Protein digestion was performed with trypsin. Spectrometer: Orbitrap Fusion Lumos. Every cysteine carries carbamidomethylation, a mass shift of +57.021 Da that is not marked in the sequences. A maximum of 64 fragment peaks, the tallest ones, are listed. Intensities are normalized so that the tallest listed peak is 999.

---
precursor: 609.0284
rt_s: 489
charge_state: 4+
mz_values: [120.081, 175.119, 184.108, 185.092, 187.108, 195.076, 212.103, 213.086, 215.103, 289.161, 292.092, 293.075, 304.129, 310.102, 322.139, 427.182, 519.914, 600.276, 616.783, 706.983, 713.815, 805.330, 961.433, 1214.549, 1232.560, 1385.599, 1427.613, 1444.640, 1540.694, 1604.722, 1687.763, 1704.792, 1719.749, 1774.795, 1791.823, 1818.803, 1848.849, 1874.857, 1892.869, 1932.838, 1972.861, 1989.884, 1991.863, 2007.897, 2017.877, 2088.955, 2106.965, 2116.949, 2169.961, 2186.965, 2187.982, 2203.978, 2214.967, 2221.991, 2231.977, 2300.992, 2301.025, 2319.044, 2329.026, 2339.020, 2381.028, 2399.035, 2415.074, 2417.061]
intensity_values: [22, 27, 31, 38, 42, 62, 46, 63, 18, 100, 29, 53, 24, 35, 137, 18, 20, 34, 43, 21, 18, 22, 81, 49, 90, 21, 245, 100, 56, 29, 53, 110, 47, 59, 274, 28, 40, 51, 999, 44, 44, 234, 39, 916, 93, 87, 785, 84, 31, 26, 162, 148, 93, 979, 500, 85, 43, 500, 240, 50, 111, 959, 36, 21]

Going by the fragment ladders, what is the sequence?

Precursor at m/z 609.0284 and 4+, hence neutral mass 2432.084 Da.

The y ladder begins at 19.018 (water plus a proton) and is read from the C-terminus:
y1 175.119: +156.101 = R
y2 289.161: +114.042 = N
y? 805.330: +516.169 = an unassigned stretch
y? 961.433: +156.103 = R
y? 1232.560: +271.127 = possibly D + R (order not shown)
y? 1444.640: +212.080 = possibly D + P (order not shown)
y? 1704.792: +260.152 = possibly F + L/I (order not shown)
y? 1791.823: +87.031 = S
y? 1892.869: +101.046 = T
y? 2007.897: +115.028 = D
y? 2106.965: +99.068 = V
y? 2221.991: +115.026 = D
y? 2319.044: +97.053 = P
Intact peptide (MH+) less the final y ion: 114.05 = N

Sequence with mass gaps: NPDVDTS[260.152][212.080][271.127]R[516.169]NR.

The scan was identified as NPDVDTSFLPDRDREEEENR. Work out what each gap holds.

260.152 = FL (calculated 260.152)
212.080 = PD (calculated 212.080)
271.127 = RD (calculated 271.128)
516.169 = EEEE (calculated 516.170)
Its calculated mass is 2432.084 Da, and the precursor gives 2432.084.

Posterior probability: 99%
Annotated peaks: 175.12 [y_1]; 289.16 [y_2]; 805.33 [y_6]; 961.43 [y_7]; 1232.56 [y_9]; 616.78 [y_9^2]; 1444.64 [y_11]; 519.91 [y_12^3]; 1704.79 [y_13]; 1791.82 [y_14]; 1892.87 [y_15]; 2007.90 [y_16]; 2106.97 [y_17]; 2221.99 [y_18]; 2319.04 [y_19]; 212.10 [b_2]; 1214.55 [y_9-H2O]; 1427.61 [y_11-NH3]; 713.82 [y_11-H2O^2]; 1540.69 [y_12-NH3]; 1687.76 [y_13-NH3]; 1774.80 [y_14-NH3]; 1874.86 [y_15-H2O]; 1989.88 [y_16-H2O]; 2088.96 [y_17-H2O]; 2203.98 [y_18-H2O]; 2301.03 [y_19-H2O]; 195.08 [b_2-NH3]; 310.10 [b_3-NH3]; 184.11 [a_2]; 185.09 [internal PD-CO]; 187.11 [internal DV-CO]; 213.09 [internal PD]; 215.10 [internal DV]; 427.18 [internal PDVD]; 120.08 [immonium F]